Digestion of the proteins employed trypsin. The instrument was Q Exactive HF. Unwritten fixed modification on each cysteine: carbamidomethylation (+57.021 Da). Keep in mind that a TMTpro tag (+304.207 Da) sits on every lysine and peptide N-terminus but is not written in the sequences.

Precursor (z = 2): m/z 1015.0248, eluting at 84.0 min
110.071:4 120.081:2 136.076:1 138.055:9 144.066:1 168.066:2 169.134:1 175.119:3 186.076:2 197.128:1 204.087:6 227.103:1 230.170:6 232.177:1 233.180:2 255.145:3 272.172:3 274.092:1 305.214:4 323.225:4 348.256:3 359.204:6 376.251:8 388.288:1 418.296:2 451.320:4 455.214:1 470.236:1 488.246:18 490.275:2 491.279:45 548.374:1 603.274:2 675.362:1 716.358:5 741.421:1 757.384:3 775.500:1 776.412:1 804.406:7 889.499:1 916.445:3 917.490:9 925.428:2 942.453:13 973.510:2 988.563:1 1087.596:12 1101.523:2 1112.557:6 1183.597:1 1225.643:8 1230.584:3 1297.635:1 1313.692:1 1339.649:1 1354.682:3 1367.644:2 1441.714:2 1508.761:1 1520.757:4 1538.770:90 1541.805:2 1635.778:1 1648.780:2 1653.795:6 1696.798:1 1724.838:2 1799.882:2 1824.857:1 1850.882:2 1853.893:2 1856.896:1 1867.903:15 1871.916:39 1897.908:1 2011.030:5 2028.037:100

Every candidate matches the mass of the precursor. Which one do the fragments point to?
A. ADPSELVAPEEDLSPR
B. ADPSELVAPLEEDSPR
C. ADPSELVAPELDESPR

Choose C, ADPSELVAPELDESPR. Matched b and y fragment ions: 18 for A, 17 for B and 21 for C.

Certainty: 99%
Explained peaks: 175.12 is y1; 227.10 is internal PE; 255.15 is y2-NH3; 272.17 is y2; 305.21 is intact tag; 348.26 is a1; 359.20 is y3; 376.25 is b1; 455.21 is internal PELD; 470.24 is y4-H2O; 488.25 is y4; 491.28 is b2; 603.27 is y5; 675.36 is b4; 716.36 is y6; 776.41 is a5; 804.41 is b5; 889.50 is a6; 917.49 is b6; 925.43 is y8-NH3; 942.45 is y8; 1087.60 is b8; 1112.56 is y10; 1225.64 is y11; 1313.69 is b10; 1354.68 is y12; 1441.71 is y13; 1520.76 is y14-H2O; 1538.77 is y14; 1541.81 is b12; 1635.78 is y15-H2O; 1653.80 is y15